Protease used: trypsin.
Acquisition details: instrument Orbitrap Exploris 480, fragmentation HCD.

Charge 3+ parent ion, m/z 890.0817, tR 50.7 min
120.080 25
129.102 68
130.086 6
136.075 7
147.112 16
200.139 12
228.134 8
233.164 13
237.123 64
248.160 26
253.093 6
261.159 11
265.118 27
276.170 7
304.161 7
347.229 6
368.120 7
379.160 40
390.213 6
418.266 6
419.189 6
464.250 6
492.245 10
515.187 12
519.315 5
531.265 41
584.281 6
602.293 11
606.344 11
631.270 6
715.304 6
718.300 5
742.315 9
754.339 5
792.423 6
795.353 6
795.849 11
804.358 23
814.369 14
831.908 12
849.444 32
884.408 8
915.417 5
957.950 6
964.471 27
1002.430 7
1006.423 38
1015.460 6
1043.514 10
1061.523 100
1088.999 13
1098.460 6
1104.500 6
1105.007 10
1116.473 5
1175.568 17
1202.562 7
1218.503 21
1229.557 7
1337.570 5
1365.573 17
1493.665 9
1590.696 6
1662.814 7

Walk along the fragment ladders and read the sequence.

Charge 3+ and m/z 890.0817 put the neutral mass of the precursor at 2667.223 Da.

The y ladder begins at 19.018 (water plus a proton) and is read from the C-terminus:
y1 147.112: +128.094 = K
y2 248.160: +101.048 = T
y3 347.229: +99.069 = V
y4 418.266: +71.037 = A
y5 519.315: +101.049 = T
y6 606.344: +87.029 = S
y7 792.423: +186.079 = W
y8 849.444: +57.021 = G
y9 964.471: +115.027 = perhaps D
y10 1061.523: +97.052 = P
y11 1175.568: +114.045 = N
y ion 1662.814: +487.246 = unidentified residues
From the last y ion up to MH+: 1005.42 = unidentified residues

b series, read from the N-terminus, starting from a proton (1.007):
b2 265.118: +264.111 = a gap that may be T + Y (this step gives no order)
b3 379.160: +114.042 = N
b4 492.245: +113.085 = L/I
b6 754.339: +262.094 = a gap that may be D + F, or M + M (this step gives no order)
b8 1006.423: +252.084 = a gap that may be D + H (this step gives no order)
b10 1218.503: +212.080 = a gap that may be D + P (this step gives no order)
b11 1365.573: +147.070 = F
b12 1493.665: +128.092 = K

These steps get as far as {264.111}NL{262.094}{252.084}{212.080}FKNP{115.027}GWSTAVTK, leaving the gaps open. L stands for leucine or isoleucine, which have the same mass.

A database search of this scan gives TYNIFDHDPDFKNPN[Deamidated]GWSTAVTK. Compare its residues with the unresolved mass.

The gap of 264.111 is TY, calculated 264.111.
The gap of 262.094 is FD, calculated 262.095.
The gap of 252.084 is HD, calculated 252.086.
The gap of 212.080 is PD, calculated 212.080.
The gap of 115.027 is N[Deamidated], calculated 115.027.
The whole peptide comes to 2667.224 Da, against 2667.223 measured.

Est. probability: 0.99
Peak annotations: 120.08 is F immonium; 129.10 is y1-H2O; 130.09 is y1-NH3; 136.08 is Y immonium; 147.11 is y1; 200.14 is int. NI-CO; 228.13 is int. NI; 233.16 is int. IF-CO; 237.12 is a2; 248.16 is y2; 253.09 is int. DH; 261.16 is int. IF; 265.12 is b2; 276.17 is int. FK; 347.23 is y3; 368.12 is int. DHD; 379.16 is b3; 390.21 is int. FKN; 418.27 is y4; 464.25 is a4; 492.25 is b4; 515.19 is int. FDHD; 519.32 is y5; 531.27 is y10²⁺; 602.29 is int. PDFKN; 606.34 is y6; 754.34 is b6; 792.42 is y7; 795.35 is b13-H2O²⁺; 795.85 is b13-NH3²⁺; 804.36 is b13²⁺; 831.91 is y15²⁺; 849.44 is y8; 884.41 is parent-NH3³⁺; 957.95 is y17²⁺; 964.47 is y9; 1006.42 is b8; 1015.46 is y18²⁺; 1043.51 is y10-H2O; 1061.52 is y10; 1089.00 is y19²⁺; 1175.57 is y11; 1202.56 is y21²⁺; 1218.50 is b10; 1337.57 is a11; 1365.57 is b11; 1493.67 is b12; 1590.70 is b13-NH3; 1662.81 is y15